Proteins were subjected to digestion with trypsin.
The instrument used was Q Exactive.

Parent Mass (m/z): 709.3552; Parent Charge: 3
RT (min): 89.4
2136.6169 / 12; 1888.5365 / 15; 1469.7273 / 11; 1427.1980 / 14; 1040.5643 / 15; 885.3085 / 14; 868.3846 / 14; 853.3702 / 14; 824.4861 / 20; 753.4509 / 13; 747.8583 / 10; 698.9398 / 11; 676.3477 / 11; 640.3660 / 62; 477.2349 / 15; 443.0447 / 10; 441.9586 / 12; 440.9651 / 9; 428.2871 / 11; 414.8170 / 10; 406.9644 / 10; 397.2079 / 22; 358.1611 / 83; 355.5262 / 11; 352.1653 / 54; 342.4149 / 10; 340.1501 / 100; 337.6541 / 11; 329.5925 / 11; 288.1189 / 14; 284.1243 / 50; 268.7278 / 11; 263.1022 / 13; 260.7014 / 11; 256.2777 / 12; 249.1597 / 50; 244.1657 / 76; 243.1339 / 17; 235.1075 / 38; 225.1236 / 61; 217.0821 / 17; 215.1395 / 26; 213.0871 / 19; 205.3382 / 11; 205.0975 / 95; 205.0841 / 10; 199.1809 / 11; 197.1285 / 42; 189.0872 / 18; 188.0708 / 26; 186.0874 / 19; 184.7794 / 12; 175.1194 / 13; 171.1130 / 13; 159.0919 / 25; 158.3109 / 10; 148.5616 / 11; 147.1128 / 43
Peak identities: 147.1128 -> y_1 +K, 244.1657 -> y_2 +P, 428.2871 -> y_4 +AL, 640.3660 -> y_6 +PD, 753.4509 -> y_7 +L, 824.4861 -> y_8 +A, 1040.5643 -> y_10 +SE, 868.3846 -> b_8, 249.1597 -> a_2, 284.1243 -> internal-PDA, 288.1189 -> internal-ASE, 397.2079 -> internal-ALPD
Leading candidate: YLSGFGNEFASEALPDALPK
Reliability: 0.90
PTMs: none
Elemental formula: C98H144N22O31
Calculated monoisotopic mass: 2125.0368 Da
Precursor error: +3.3 ppm
Matched intensity: 28%